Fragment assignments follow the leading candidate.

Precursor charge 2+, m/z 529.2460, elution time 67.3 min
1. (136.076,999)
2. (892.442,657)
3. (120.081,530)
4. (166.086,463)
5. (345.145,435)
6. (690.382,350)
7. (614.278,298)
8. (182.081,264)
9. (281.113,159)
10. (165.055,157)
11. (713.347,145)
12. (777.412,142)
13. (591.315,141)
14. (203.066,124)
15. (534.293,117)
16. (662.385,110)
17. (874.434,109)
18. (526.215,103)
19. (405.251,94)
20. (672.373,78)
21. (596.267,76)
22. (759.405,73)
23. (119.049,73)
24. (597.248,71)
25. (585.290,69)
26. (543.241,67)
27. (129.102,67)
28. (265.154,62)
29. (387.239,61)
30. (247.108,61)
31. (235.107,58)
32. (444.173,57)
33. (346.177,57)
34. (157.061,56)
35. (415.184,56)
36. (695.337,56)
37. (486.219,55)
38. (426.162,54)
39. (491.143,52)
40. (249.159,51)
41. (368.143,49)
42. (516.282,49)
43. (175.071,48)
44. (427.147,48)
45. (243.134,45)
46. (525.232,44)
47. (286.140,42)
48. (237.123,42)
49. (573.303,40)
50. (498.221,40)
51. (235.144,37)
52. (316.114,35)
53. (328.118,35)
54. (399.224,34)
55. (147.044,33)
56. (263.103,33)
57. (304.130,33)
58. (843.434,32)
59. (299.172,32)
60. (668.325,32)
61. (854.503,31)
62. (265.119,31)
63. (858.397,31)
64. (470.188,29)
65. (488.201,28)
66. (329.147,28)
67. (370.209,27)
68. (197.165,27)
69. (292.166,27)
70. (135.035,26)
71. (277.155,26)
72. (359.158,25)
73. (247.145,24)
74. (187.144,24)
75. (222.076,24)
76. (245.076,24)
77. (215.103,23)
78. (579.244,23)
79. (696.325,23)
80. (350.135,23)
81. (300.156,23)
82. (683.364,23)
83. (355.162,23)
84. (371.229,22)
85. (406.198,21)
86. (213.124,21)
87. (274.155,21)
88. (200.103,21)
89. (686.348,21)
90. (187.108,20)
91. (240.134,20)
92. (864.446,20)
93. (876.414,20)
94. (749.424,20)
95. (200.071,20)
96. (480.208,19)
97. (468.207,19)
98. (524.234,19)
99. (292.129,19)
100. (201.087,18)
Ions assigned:
- 136.076: imm. Y
- 182.081: y1
- 200.103: b2
- 286.140: internal-DVA
- 316.114: internal-AED
- 329.147: b3
- 345.145: y2
- 415.184: internal-AEDV
- 426.162: b4-H2O
- 427.147: b4-NH3
- 444.173: b4
- 525.232: b5-H2O
- 526.215: b5-NH3
- 543.241: b5
- 596.267: b6-H2O
- 597.248: b6-NH3
- 614.278: b6
- 695.337: b7-H2O
- 696.325: b7-NH3
- 713.347: b7
- 858.397: y7
- 876.414: b8
Candidate: QAEDVAVYY
How sure: 0.99
Precursor error: +1.0 ppm
Explained intensity: 35%
Order not shown by the fragments: Q1-A2
Apparently also in the isolation window: KYIEGVSDF, charge 2, m/z 529.26; its peaks: y1 166.086, y2 281.113, b2 292.166, y3 368.143, b3 405.251, y5 524.234, b4 534.293, b5 591.315, b6 690.382, b7 777.412, b8 892.442

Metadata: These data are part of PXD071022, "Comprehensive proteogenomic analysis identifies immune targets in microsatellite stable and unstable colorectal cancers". The sample is from Homo sapiens. Sample conditions: material: primary tumor tissue (sigmoid colon); clinical group: colon adenocarcinoma; extract: HLA class I peptides (W6/32 immunoprecipitation). No protease was added before measurement. The peptides were measured on Orbitrap Ascend.